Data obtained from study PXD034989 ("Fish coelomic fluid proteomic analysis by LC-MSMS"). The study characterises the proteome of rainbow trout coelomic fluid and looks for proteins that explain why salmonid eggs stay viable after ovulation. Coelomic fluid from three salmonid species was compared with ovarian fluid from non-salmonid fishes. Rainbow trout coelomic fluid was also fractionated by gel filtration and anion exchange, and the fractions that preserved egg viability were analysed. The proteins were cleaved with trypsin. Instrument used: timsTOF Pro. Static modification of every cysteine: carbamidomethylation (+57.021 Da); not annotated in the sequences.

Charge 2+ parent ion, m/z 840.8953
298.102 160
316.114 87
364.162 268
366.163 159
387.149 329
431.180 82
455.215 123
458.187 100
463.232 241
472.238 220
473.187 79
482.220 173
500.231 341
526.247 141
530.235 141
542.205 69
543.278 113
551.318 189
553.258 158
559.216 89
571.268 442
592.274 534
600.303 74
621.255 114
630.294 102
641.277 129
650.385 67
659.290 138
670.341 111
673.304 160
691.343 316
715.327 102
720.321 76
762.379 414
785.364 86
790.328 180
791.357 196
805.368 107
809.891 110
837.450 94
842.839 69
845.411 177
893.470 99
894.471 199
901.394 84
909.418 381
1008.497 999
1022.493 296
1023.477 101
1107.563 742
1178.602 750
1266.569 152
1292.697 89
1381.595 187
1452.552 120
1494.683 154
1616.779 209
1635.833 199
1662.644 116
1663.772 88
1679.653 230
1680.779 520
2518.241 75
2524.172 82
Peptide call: VSIDDELM(+15.99)AVEVCGK [confident]
Modified residues: oxidation on M8
Calculated monoisotopic mass: 1679.7746 Da
Share of listed intensity explained: 35%
Cleavages seen: 11 of 14
Order not fixed by the main ion series: D5-E6, C13-K15
Peak identities:
298.102 160 unknown
316.114 87 unknown
364.162 268 y3
366.163 159 unknown
387.149 329 unknown
431.180 82 internal SIDD
455.215 123 y8^2
458.187 100 unknown
463.232 241 y4
472.238 220 unknown
473.187 79 internal IDDE
482.220 173 unknown
500.231 341 unknown
526.247 141 unknown
530.235 141 unknown
542.205 69 unknown
543.278 113 unknown
551.318 189 unknown
553.258 158 unknown
559.216 89 unknown
571.268 442 unknown
592.274 534 y5
600.303 74 unknown
621.255 114 unknown
630.294 102 unknown
641.277 129 b6-H2O
650.385 67 unknown
659.290 138 b6
670.341 111 unknown
673.304 160 unknown
691.343 316 y6
715.327 102 unknown
720.321 76 unknown
762.379 414 y7
785.364 86 unknown
790.328 180 unknown
791.357 196 y14^2
805.368 107 unknown
809.891 110 unknown
837.450 94 unknown
842.839 69 unknown
845.411 177 y8-CH4SO
893.470 99 unknown
894.471 199 unknown
901.394 84 b8-H2O
909.418 381 y8
1008.497 999 unknown
1022.493 296 y9
1023.477 101 unknown
1107.563 742 unknown
1178.602 750 unknown
1266.569 152 y11
1292.697 89 unknown
1381.595 187 y12
1452.552 120 unknown
1494.683 154 y13
1616.779 209 unknown
1635.833 199 unknown
1662.644 116 unknown
1663.772 88 unknown
1679.653 230 unknown
1680.779 520 precursor
2518.241 75 unknown
2524.172 82 unknown
Looks chimeric with: EADALAVDGGEVYIAGK/2 at m/z 839.42, with 316.114 [b3], 387.149 [b4], 500.231 [b5], 551.318 [y5], 571.268 [b6], 650.385 [y6], 670.341 [b7], 785.364 [b8], 893.470 [y9], 1008.497 [y10], 1107.563 [y11], 1178.602 [y12]